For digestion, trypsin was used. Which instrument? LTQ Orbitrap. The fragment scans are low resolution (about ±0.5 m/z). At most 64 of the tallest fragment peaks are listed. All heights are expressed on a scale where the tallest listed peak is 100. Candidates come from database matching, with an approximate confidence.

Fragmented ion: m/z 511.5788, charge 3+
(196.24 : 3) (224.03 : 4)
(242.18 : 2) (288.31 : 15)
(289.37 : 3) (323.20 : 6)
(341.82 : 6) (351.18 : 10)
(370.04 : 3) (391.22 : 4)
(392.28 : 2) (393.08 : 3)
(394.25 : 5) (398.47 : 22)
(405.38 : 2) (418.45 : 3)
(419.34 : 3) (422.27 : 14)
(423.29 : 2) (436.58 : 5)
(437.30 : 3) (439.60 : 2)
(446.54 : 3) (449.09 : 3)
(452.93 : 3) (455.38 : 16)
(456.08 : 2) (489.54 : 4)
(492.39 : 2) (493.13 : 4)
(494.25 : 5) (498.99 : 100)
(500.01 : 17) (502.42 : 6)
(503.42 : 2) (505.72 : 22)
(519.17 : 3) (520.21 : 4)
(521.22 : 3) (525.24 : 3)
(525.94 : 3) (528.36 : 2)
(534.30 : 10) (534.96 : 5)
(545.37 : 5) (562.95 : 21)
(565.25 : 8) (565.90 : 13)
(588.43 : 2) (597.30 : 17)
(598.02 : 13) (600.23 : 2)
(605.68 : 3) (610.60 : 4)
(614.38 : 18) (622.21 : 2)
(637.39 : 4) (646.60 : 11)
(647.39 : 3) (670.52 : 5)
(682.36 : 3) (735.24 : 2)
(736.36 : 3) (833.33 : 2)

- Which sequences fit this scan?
  - QLS(ph)GASNLHQELR: firm

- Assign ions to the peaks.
  242.18 -> b2, 288.31 -> y2, 398.47 -> y6²⁺, 455.38 -> y7²⁺, 498.99 -> y8²⁺, 505.72 -> p-H2O³⁺, 534.30 -> y9²⁺, 545.37 -> y4, 562.95 -> y10²⁺, 597.30 -> y11-H3PO4²⁺, 614.38 -> b11-H2O²⁺, 646.60 -> y11²⁺, 682.36 -> y5

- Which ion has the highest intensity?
  The peak at m/z 498.99 is the ion y8²⁺, which here means the last 8 residues (SNLHQELR), charge 2+.

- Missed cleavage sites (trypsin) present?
  No, none.

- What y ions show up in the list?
  y2, y4, y5, y6, y7, y8, y9, y10 and y11.

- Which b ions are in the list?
  b2.